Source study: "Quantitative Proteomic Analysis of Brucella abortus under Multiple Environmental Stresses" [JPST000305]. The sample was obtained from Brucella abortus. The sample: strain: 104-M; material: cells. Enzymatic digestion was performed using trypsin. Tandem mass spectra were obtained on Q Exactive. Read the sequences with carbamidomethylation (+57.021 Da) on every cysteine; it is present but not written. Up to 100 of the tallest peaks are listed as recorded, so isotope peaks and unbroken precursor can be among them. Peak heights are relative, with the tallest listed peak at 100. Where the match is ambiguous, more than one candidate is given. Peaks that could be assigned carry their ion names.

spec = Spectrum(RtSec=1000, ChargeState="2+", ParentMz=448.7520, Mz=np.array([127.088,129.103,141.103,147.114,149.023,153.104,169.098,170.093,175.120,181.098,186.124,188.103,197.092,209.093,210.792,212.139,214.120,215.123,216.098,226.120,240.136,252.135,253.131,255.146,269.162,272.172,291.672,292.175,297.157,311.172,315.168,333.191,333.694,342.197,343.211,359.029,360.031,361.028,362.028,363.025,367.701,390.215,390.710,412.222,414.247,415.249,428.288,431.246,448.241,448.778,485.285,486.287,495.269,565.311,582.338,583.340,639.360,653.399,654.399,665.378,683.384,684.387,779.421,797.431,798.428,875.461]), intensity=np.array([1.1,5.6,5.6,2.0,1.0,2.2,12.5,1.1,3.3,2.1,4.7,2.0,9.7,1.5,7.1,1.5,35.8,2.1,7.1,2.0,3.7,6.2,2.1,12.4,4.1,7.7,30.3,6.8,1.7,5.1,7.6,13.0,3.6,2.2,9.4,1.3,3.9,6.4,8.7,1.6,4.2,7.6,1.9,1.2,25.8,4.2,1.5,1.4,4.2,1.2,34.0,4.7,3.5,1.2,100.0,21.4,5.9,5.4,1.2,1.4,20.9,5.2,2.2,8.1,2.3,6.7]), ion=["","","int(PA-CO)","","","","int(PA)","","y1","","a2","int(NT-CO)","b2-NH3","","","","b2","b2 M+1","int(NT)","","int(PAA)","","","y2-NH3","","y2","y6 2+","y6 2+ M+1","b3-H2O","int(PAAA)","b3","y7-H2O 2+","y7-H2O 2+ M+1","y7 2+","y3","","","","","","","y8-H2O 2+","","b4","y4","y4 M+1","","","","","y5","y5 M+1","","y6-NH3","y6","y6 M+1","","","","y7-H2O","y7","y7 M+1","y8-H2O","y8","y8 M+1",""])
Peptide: VNTPAAAPR
Est. probability: 99%
Formula: C38H65N13O12; Backbone bonds with an ion: 8 of 8; Protein: GcrA cell cycle regulator (BruAb1_0325, Q57F59); Taxon: Brucella abortus; Neutral mass: 895.489 Da; Order taken from the database: none